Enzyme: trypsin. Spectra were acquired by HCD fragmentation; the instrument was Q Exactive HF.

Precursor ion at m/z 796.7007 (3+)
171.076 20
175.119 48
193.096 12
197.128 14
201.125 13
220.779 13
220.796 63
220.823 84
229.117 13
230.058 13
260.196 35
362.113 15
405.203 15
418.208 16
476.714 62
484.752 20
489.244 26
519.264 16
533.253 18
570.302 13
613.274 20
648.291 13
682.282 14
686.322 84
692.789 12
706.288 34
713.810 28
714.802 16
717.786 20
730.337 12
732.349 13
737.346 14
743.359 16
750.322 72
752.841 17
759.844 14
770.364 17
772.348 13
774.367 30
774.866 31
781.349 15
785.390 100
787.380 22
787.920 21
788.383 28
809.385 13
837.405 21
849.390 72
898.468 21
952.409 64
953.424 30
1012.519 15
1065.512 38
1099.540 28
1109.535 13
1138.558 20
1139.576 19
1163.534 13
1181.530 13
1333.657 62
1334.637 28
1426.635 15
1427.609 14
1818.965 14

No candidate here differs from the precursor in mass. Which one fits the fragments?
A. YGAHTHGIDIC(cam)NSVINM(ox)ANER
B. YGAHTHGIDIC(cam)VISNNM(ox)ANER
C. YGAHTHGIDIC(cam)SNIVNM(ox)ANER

Choice C (YGAHTHGIDIC(cam)SNIVNM(ox)ANER).

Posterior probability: 99%
Explained peaks: 175.119 (y1), 418.208 (y3), 489.244 (y4), 750.322 (y6), 849.390 (y7), 1163.534 (y10), 837.405 (b8), 952.409 (b9), 476.714 (b9²⁺), 1065.512 (b10), 533.253 (b10²⁺), 613.274 (b11²⁺), 1426.635 (b13), 713.810 (b13²⁺), 770.364 (b14²⁺), 686.322 (y6-CH4SO), 785.390 (y7-CH4SO), 1012.519 (y9-CH4SO), 193.096 (a2), 362.113 (int C(cam)SN)